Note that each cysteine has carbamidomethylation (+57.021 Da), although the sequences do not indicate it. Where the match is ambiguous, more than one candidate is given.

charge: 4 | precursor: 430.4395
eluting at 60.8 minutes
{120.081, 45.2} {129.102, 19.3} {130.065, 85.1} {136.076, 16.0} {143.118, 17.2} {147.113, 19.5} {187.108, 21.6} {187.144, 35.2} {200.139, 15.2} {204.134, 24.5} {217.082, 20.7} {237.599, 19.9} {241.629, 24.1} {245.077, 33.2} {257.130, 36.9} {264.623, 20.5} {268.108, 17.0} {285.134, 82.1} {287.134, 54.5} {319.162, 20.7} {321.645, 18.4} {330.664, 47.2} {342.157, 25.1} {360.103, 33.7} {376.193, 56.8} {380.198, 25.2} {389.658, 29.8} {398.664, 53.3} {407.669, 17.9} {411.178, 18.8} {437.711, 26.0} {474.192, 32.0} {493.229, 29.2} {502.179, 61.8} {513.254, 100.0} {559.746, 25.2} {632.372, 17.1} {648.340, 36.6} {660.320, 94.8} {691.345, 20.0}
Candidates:
  FHGCVDEDVFHNSR (0.99)
Modified residues: only the fixed ones | Elemental formula: C73H103N23O24S | Matched intensity: 49% | Cleavages seen: 8 of 13 | From protein: Stonin-2 (STON2, Q8WXE9) | Taxon: Homo sapiens | Observed mass: 1717.729 Da | Order not shown by the fragments: F1-H2, C4-V5, D6-E7, N12-R14
Fragment ions:
513.254 y4
660.320 y5
285.134 b2
376.193 y3
330.664 y5^2+
120.081 immonium F
257.130 y4^2+
360.103 int DED
245.077 int DE
493.229 y8-H2O^2+
437.711 y7^2+
380.198 y6^2+
559.746 y9^2+
342.157 b3
217.082 int DE-CO

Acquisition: Sample origin: Homo sapiens. Conditions of this sample: material: peripheral blood mononuclear cell nuclear extract; treatment: none (nuclear proteome); extract: nuclear extract, FASP digest; method: label-free, SAX fractionation; fraction: SAX pH 6. The protein sample was treated with trypsin for digestion. The technique used to fragment the peptides was HCD.